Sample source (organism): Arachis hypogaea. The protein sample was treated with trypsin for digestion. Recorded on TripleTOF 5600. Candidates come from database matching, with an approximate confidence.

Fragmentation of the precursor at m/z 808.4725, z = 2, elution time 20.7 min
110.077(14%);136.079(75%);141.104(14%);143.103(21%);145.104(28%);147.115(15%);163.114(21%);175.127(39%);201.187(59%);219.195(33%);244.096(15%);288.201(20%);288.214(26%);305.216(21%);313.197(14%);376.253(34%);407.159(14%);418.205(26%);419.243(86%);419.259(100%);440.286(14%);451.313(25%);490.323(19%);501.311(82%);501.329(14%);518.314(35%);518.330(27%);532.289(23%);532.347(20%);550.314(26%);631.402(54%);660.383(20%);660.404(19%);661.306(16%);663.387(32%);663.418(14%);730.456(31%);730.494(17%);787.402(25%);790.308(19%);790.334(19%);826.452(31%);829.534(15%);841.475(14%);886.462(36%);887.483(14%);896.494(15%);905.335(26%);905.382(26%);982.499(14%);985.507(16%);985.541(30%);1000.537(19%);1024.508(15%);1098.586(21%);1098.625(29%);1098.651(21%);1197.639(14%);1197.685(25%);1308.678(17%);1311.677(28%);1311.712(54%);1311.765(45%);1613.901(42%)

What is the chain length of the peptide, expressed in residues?
The peptide is 14 residues long.

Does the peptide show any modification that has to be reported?
Modified: yes (an iTRAQ 8-plex tag on the N-terminus).

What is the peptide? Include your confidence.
{"[+304.2054]-NVLVVGGGDGGVLR": "99%"}

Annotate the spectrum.
288.201 (y2); 501.311 (y5); 787.402 (y9); 886.462 (y10); 985.541 (y11); 1098.625 (y12); 1197.685 (y13); 419.259 (b1); 518.330 (b2); 631.402 (b3); 829.534 (b5); 1098.586 (b9-NH3); 1311.712 (b12-NH3); 490.323 (a2)

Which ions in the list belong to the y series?
y2, y5, y9, y10, y11, y12 and y13.

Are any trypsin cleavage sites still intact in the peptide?
Zero missed sites.

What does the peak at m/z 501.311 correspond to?
m/z 501.311 represents y5, namely the last 5 residues (GGVLR), charge 1+.

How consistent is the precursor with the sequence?
The calculated m/z comes out at 808.4753, for an error of -3.4 ppm.